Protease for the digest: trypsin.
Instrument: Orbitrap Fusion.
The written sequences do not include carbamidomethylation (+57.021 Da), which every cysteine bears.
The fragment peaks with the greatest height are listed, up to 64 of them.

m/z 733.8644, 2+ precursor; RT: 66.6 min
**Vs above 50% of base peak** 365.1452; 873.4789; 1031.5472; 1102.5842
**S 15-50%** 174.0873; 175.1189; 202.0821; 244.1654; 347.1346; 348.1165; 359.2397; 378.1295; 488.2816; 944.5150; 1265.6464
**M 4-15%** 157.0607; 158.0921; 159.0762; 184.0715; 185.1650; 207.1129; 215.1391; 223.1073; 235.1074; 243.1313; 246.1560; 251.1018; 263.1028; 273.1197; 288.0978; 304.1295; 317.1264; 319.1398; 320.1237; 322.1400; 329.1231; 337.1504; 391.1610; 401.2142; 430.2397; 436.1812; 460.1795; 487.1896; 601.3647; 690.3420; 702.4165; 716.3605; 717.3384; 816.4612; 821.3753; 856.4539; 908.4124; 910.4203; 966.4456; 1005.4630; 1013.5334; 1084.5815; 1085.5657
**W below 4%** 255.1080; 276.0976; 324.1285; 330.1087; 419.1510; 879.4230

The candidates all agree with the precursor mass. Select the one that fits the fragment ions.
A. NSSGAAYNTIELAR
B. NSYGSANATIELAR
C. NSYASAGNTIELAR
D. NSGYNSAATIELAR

C, that is, NSYASAGNTIELAR. b and y ions with a match: 9 for A, 10 for B, 15 for C and 8 for D.

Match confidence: firm, 99%
Marked peaks: 158.0921 [y1-17]; 159.0762 [int AS]; 174.0873 [a2]; 175.1189 [y1]; 184.0715 [b2-18]; 202.0821 [b2]; 207.1129 [int YA-28]; 215.1391 [int TI]; 223.1073 [int SY-28]; 235.1074 [int YA]; 243.1313 [int IE]; 246.1560 [y2]; 251.1018 [int SY]; 255.1080 [int GNT-18]; 273.1197 [int GNT]; 304.1295 [int SYA-18]; 322.1400 [int SYA]; 337.1504 [a3]; 347.1346 [b3-18]; 348.1165 [b3-17]; 359.2397 [y3]; 365.1452 [b3]; 419.1510 [b4-17]; 436.1812 [b4]; 488.2816 [y4]; 601.3647 [y5]; 702.4165 [y6]; 816.4612 [y7]; 856.4539 [y8-17]; 873.4789 [y8]; 944.5150 [y9]; 1013.5334 [y10-18]; 1031.5472 [y10]; 1084.5815 [y11-18]; 1085.5657 [y11-17]; 1102.5842 [y11]; 1265.6464 [y12]
Probably mixed in: SEDGLSYTVDPER, 2+, precursor 734.33. Ions: 401.2142 [y3]; 716.3605 [y6]; 879.4230 [y7]; 966.4456 [y8]